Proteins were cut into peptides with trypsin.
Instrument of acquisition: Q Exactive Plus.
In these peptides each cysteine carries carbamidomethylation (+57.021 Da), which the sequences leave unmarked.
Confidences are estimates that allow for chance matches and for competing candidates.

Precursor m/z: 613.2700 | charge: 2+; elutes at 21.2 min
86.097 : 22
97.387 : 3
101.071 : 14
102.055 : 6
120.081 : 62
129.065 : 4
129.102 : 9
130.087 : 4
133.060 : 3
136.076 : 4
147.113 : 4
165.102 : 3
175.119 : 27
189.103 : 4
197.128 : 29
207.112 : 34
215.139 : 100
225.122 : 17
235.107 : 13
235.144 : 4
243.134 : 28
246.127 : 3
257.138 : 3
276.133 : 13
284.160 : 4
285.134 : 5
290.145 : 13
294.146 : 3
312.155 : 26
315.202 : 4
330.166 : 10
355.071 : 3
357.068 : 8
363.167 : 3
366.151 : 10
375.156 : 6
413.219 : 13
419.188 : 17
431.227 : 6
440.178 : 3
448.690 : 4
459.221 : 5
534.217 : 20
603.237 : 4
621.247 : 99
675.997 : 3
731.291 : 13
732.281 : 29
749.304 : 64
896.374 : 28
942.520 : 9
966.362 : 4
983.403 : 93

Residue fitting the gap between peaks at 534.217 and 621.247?
The interval measures 87.030 and matches serine (S), residue mass 87.032.

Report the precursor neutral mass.
Neutral mass: 1224.525 Da; formula: (m/z − 1.00728) × 2.

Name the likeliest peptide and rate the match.
ELSFQSDEDR (almost certain)

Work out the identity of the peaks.
86.10 immonium L/I, 101.07 immonium Q, 102.06 a1, 120.08 immonium F, 175.12 y1, 207.11 int SF-CO, 215.14 a2, 225.12 b2-H2O, 235.11 int SF, 243.13 b2, 276.13 int FQ, 290.15 y2, 312.16 b3-H2O, 330.17 b3, 363.17 int SFQ, 366.15 y6-H2O++, 375.16 y6++, 419.19 y3, 440.18 y7-NH3++, 448.69 y7++, 459.22 b4-H2O, 534.22 y4, 603.24 y5-H2O, 621.25 y5, 731.29 y6-H2O, 732.28 y6-NH3, 749.30 y6, 896.37 y7, 983.40 y8